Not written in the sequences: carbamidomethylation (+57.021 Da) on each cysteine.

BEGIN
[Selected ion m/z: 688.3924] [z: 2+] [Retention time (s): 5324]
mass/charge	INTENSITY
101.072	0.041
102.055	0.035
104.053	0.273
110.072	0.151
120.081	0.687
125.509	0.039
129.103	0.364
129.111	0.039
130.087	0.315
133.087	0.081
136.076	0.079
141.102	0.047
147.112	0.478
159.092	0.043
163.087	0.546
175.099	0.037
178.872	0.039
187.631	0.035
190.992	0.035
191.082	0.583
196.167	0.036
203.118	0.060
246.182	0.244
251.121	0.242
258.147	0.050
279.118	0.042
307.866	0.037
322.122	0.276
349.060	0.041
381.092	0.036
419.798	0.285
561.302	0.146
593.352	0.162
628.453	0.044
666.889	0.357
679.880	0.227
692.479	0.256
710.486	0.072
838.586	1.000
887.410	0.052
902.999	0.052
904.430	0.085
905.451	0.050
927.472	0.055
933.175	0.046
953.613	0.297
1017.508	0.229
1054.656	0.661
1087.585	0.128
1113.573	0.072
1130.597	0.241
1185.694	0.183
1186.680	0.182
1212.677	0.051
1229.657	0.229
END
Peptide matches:
#1 (+43.01)-FMTDPIRILVK (almost certain)
Chemical formula: C63H106N16O16S
Intensity explained: 77%
Cleavages seen: 9 of 10
Source protein: Eukaryotic initiation factor 4A-III (EIF4A3, P38919)
Measured neutral mass: 1374.770 Da
Residues whose order the peaks leave open: P5-I6
Fragment annotation: 838.586 y7, 120.081 imm. F, 1054.656 y9, 191.082 b1, 163.087 a1, 147.112 y1, 129.103 y1-H2O, 130.087 y1-NH3, 953.613 y8, 419.798 y7(2+), 322.122 b2, 104.053 imm. M, 692.479 internal-PIRILV, 246.182 y2, 1130.597 b9, 1229.657 b10, 1017.508 b8, 679.880 p-NH3(2+), 1185.694 y10, 593.352 y10(2+), 904.430 b7, 1113.573 b9-NH3, 887.410 b7-NH3, 628.453 y5

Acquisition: Taxonomy: Homo sapiens. Recorded for this sample: strain: U2OS; treatment: hydroxyurea; time: 2 h; extract: His10-SUMO-2 conjugate purification (denaturing). Digestion: trypsin. These are HCD spectra.